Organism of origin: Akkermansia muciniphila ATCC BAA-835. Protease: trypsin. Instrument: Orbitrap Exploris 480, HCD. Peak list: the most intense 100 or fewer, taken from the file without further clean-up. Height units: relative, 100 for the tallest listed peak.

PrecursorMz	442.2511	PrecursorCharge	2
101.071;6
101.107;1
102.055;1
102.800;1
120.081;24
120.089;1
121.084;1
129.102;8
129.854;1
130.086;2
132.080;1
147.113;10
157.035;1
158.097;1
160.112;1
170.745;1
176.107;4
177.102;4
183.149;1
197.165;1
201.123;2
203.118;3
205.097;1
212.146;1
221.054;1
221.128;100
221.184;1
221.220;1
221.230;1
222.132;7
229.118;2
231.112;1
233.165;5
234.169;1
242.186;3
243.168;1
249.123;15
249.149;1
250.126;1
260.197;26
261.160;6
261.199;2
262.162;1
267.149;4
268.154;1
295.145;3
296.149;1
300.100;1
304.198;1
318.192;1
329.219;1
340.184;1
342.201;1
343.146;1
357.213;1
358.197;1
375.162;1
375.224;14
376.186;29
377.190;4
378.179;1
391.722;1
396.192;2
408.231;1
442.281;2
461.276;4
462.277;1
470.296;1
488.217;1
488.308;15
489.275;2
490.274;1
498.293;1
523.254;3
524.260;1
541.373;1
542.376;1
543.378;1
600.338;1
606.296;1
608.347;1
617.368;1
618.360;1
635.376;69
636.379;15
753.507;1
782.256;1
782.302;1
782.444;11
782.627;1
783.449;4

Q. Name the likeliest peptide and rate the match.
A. TFFLDLK
ID confidence: very strong
Also possible: none close

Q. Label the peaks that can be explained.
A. {"101.107": "K immonium", "120.081": "F immonium", "121.084": "F immonium iso1", "129.102": "y1-H2O+", "130.086": "y1-NH3+", "147.113": "y1+", "201.123": "internal LD-CO", "221.128": "a2+", "229.118": "internal LD", "231.112": "b2-H2O+", "233.165": "internal FL-CO", "234.169": "internal FL-CO iso1", "242.186": "y2-H2O+", "243.168": "y2-NH3+", "249.123": "b2+", "250.126": "b2+ iso1", "260.197": "y2+", "261.160": "internal FL", "261.199": "y2+ iso1", "262.162": "internal FL iso1", "267.149": "internal FF-CO", "268.154": "internal FF-CO iso1", "295.145": "internal FF", "296.149": "internal FF iso1", "318.192": "y5++", "342.201": "internal LDL", "357.213": "y3-H2O+", "358.197": "y3-NH3+", "375.224": "y3+", "376.186": "internal FLD", "377.190": "internal FLD iso1", "378.179": "b3-H2O+", "391.722": "y6++", "396.192": "b3+", "408.231": "internal FFL", "470.296": "y4-H2O+", "488.308": "y4+", "523.254": "internal FFLD", "524.260": "internal FFLD iso1", "606.296": "b5-H2O+", "617.368": "y5-H2O+", "635.376": "y5+", "636.379": "y5+ iso1", "782.444": "y6+", "783.449": "y6+ iso1"}

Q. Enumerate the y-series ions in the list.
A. y1, y2, y3, y4, y5 and y6.

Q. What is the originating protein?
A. PUR-alpha/beta/gamma DNA/RNA-binding (Amuc_2038, B2UP77), residues 17 to 23.